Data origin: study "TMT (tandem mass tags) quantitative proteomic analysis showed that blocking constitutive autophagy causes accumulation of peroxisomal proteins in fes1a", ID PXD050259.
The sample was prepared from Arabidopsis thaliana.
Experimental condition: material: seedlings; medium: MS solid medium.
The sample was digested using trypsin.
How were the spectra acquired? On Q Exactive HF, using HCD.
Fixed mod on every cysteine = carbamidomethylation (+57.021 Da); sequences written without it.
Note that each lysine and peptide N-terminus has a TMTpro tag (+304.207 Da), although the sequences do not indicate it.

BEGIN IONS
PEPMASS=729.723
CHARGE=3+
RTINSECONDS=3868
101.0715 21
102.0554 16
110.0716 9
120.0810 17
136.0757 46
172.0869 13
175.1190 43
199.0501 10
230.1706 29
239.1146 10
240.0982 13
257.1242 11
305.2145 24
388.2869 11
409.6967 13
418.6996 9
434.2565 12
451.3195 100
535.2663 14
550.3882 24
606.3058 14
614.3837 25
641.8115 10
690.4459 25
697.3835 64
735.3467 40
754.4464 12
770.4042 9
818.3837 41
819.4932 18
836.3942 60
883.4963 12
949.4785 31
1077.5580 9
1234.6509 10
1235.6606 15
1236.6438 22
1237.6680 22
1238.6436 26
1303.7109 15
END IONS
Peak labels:
451.3195,y1 +K
550.3882,y2 +V
754.4464,y4 +GM(ox)
535.2663,b2 +DD
606.3058,b3 +A
735.3467,b4 +E
836.3942,b5 +T
949.4785,b6 +I
690.4459,y4-CH4SO
819.4932,y5-CH4SO
818.3837,b5-H2O
101.0715,imm. Q
102.0554,imm. E
305.2145,cleaved tag
Candidate: DDAETIQQVEGM(ox)VK
Probability correct: 0.99
Mods: oxidation on M12
Calculated monoisotopic mass: 2186.1386 Da
Intensity explained: 48%
Backbone bonds with an ion: 8 of 13
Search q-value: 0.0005
Observed mass: 2186.147 Da
Residues whose order the peaks leave open: D1-D2, Q7-E10, G11-M12